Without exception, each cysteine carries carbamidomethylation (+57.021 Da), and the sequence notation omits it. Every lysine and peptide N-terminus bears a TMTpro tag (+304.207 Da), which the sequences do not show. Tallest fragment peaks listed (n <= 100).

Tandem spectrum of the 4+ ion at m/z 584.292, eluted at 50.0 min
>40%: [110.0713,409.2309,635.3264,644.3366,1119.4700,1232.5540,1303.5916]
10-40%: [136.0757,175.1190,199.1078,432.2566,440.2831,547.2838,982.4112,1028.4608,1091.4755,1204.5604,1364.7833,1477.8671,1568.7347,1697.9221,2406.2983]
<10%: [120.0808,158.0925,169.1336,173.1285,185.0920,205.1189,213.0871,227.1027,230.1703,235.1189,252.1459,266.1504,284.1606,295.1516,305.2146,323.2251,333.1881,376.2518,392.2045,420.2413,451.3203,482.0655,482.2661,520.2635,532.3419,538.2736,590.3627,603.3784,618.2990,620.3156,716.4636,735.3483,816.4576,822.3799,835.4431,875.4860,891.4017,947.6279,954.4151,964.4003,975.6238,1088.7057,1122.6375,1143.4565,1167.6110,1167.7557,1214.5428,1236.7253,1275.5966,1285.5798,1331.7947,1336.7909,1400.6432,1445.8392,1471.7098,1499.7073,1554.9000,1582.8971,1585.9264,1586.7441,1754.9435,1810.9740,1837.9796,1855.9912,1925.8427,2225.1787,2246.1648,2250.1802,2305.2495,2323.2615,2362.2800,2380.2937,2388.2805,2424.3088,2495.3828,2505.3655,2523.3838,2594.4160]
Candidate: AEDDSCHLAPVSIPEPHR (prob. 0.99)
Molecular formula: C93[13C]7H157N27[15N]2O33S; Calculated monoisotopic mass: 2333.1395 Da; Matched intensity: 63%; Bonds covered: 15 of 17; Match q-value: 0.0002; Order taken from the database: E2-D3, P16-H17
Annotation:
175.12  y1
409.23  y3
205.12  y3^2
538.27  y4
635.33  y5
835.44  y7
376.25  b1
620.32  b3
735.35  b4
822.38  b5
982.41  b6
1119.47  b7
1232.55  b8
1303.59  b9
1400.64  b10
1499.71  b11
1586.74  b12
158.09  y1-17
295.15  y2-17
392.20  y3-17
520.26  y4-18
618.30  y5-17
964.40  b6-18
1214.54  b8-18
1285.58  b9-18
1568.73  b12-18
954.42  a6
1091.48  a7
1204.56  a8
1275.60  a9
1471.71  a11
199.11  internal PE-28
227.10  internal PE
235.12  internal PH
266.15  internal PVS-18
284.16  internal PVS
110.07  immonium H
305.21  intact tag

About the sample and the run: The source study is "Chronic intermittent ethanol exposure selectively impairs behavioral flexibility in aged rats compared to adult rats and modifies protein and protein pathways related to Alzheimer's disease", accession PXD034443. The sample was taken from Rattus norvegicus. The sample: material: hippocampus; time: young adult (8 weeks old at start); tmt mix: ethanol gavage and water gavage rats; fraction: 10. Digestion protease: trypsin. Instrument: Q Exactive HF.